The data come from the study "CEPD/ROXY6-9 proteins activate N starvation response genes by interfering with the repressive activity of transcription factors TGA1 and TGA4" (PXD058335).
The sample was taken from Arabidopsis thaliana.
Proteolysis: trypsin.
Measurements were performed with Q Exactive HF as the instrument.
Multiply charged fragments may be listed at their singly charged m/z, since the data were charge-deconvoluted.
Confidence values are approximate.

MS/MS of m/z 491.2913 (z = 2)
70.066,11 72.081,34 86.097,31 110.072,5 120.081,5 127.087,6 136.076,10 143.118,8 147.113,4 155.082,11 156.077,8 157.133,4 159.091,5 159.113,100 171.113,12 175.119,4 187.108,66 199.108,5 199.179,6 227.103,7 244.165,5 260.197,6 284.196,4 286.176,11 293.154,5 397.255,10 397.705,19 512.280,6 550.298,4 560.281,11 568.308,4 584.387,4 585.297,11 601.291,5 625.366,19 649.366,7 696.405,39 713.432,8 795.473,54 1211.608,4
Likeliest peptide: SVVALDHLK
How sure: near certain
Lower-ranked matches: none found
Modified residues: none; Precursor mass error: +2.6 ppm; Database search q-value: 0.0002; Organism: Arabidopsis thaliana; Precursor neutral mass: 980.568 Da; Order not shown by the fragments: S1-V2
Peaks accounted for: [(72.081, "immonium V"), (86.097, "immonium L/I"), (110.072, "immonium H"), (143.118, "internal-VA-CO"), (147.113, "y(1)"), (159.113, "a(2)"), (171.113, "internal-VA"), (187.108, "b(2)"), (260.197, "y(2)"), (284.196, "internal-VAL"), (286.176, "b(3)"), (397.255, "y(3)"), (512.280, "y(4)"), (625.366, "y(5)"), (696.405, "y(6)"), (795.473, "y(7)")]